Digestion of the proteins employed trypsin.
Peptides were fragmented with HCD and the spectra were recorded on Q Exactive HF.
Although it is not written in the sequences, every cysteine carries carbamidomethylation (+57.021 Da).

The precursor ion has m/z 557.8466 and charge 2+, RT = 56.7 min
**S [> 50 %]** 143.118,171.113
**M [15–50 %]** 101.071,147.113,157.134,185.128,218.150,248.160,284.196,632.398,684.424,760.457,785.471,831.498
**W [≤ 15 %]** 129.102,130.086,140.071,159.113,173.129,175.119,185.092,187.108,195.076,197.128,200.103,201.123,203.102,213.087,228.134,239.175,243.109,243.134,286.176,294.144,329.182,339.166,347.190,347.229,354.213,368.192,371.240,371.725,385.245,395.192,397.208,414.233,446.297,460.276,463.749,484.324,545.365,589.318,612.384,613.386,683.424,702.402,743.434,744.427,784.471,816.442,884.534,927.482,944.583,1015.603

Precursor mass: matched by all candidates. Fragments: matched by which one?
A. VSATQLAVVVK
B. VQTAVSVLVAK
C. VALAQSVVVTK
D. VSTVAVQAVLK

C.

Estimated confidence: 0.99
Annotated peaks:
a2	143.118
b2	171.113
y8	831.498
Imm-Q	101.071
AL-CO internal	157.134
b3	284.196
y6	632.398
AL internal	185.128
y7	760.457
y2	248.160
y1	147.113
y1-H2O	129.102
y4	446.297
y3	347.229
y7-NH3	743.434
y9	944.583
VT internal	201.123
SVV internal	286.176
AQ internal	200.103
SV internal	187.108
y1-NH3	130.086
VT-CO internal	173.129
y7-H2O^2	371.725
SV-CO internal	159.113
y5	545.365
SVVV internal	385.245
QSVV internal	414.233
Likely interfering peptide: ETVTAQLPVR (2+), giving y1 175.119, y3 371.240, y4 484.324, y5 612.384, y6 683.424, y7 784.471